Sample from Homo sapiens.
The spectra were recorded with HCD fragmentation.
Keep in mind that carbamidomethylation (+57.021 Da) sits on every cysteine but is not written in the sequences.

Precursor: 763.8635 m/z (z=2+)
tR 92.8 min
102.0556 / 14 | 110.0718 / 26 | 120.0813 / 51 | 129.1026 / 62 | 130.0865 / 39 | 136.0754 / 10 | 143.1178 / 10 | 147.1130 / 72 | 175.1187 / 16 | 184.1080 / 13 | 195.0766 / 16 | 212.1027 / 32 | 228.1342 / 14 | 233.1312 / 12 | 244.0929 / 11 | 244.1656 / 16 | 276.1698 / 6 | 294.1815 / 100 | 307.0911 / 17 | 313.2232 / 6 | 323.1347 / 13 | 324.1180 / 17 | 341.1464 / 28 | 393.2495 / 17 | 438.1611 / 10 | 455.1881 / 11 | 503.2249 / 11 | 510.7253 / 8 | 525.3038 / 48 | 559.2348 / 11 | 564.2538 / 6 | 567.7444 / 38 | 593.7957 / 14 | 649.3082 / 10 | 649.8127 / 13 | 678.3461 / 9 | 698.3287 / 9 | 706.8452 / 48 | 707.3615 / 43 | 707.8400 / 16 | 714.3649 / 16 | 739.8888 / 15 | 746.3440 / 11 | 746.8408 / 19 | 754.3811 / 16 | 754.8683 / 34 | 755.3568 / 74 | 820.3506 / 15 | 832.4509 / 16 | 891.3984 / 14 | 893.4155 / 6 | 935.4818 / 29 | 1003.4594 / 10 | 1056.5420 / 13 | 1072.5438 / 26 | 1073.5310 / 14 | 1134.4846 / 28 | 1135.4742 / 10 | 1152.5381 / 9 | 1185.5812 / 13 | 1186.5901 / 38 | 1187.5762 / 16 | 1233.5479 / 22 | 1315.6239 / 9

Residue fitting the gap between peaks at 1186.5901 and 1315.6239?
The separation is 129.0338, consistent with glutamate (E) at residue mass 129.0426.

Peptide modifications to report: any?
Modifications to report: none.

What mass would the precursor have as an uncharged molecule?
Taking the proton mass 1.00728 off the m/z and then multiplying by 2 gives 1525.712 Da.

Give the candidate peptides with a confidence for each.
NPENHDIANEVFK (secure, 99%)

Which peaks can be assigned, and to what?
y1 (147.1130), y2 (294.1815), y3 (393.2495), y8 (935.4818), y9 (1072.5438), y10 (1186.5901), y10++ (593.7957), y11 (1315.6239), y12++ (706.8452), b2 (212.1027), b3 (341.1464), b4 (455.1881), b7 (820.3506), b8 (891.3984), b9++ (503.2249), b10 (1134.4846), b10++ (567.7444), b11 (1233.5479), y1-H2O (129.1026), y1-NH3 (130.0865), y2-H2O (276.1698), y11-H2O++ (649.3082), y11-NH3++ (649.8127), y12-NH3++ (698.3287), b2-NH3 (195.0766), b3-H2O (323.1347), b3-NH3 (324.1180), b4-NH3 (438.1611), b10-NH3++ (559.2348), a2 (184.1080), p-H2O++ (754.8683), p-NH3++ (755.3568), internal EN (244.0929), imm(E) (102.0556), imm(H) (110.0718), imm(F) (120.0813)

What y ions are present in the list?
y1, y2, y3, y8, y9, y10, y11 and y12.

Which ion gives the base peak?
The peak at m/z 294.1815 is the ion y2, which here means the last 2 residues (FK), charge 1+.